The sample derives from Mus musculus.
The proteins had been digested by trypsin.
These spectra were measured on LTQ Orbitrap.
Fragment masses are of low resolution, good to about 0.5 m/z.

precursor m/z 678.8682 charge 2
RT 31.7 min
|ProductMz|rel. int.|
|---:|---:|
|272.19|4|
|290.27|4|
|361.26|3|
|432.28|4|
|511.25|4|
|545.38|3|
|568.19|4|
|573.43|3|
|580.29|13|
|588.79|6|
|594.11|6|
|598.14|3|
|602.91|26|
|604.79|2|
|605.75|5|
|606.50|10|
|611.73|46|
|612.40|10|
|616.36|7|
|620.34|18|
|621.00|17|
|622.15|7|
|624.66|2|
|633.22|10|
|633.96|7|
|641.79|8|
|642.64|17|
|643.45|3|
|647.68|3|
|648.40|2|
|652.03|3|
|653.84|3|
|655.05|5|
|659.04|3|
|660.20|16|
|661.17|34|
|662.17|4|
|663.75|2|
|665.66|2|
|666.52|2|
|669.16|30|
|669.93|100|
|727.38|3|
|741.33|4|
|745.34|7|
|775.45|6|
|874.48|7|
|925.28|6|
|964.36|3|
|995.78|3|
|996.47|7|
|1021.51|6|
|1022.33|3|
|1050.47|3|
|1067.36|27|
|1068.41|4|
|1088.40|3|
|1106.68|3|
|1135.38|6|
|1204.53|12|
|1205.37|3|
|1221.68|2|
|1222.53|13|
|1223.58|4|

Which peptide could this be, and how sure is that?
K(+6.02)SNFEEALAAHK(+6.02)
Match probability: 99%
Other contenders: none in contention

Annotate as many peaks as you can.
290.27 is y2, 361.26 is y3, 432.28 is y4, 545.38 is y5, 616.36 is y6, 745.34 is y7, 874.48 is y8, 1021.51 is y9, 511.25 is y9²⁺, 568.19 is y10²⁺, 1222.53 is y11, 611.73 is y11²⁺, 741.33 is b6, 996.47 is b9, 1067.36 is b10, 1204.53 is b11, 272.19 is y2-H2O, 727.38 is y7-H2O, 1050.47 is b10-NH3, 602.91 is b11²⁺ or y11-H2O²⁺, 669.93 is prec-H2O²⁺, 1022.33 is y9 13C, 1068.41 is b10 13C, 1205.37 is b11 13C, 1223.58 is y11 13C

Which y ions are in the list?
y2, y3, y4, y5, y6, y7, y8, y9, y10 and y11.

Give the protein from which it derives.
Protein disulfide-isomerase (P4hb, P09103), residues 33 to 44.

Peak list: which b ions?
b6, b9, b10 and b11.